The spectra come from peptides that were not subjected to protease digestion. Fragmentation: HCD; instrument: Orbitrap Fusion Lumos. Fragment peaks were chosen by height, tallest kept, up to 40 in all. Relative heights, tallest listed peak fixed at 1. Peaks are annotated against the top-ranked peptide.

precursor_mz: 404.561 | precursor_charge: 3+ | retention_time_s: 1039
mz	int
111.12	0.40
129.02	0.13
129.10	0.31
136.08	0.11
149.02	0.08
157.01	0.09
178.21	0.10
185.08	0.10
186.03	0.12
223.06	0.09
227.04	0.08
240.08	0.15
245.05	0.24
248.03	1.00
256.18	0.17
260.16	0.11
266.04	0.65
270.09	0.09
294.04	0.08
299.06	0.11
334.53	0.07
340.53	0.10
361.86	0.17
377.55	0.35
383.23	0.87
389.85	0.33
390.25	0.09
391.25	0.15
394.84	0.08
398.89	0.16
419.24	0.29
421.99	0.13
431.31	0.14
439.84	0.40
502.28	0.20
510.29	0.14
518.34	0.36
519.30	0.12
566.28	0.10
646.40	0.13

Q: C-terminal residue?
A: Lysine (K).

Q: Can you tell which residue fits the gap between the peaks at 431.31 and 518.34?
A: The residue matching the gap of 87.03 is serine (S), residue mass 87.03.

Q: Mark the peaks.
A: y1-H2O = 129.10 | Imm-Y = 136.08 | b2 = 256.18 | precursor-CH4SO+++ = 383.23 | a3 = 391.25 | precursor-NH3+++ = 398.89 | b3 = 419.24 | y3 = 431.31 | b4-CH4SO = 502.28 | y4 = 518.34 | b4 = 566.28 | y5 = 646.40

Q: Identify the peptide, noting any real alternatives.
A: RVYM[Oxidation]QSKRK [very strong, 99%]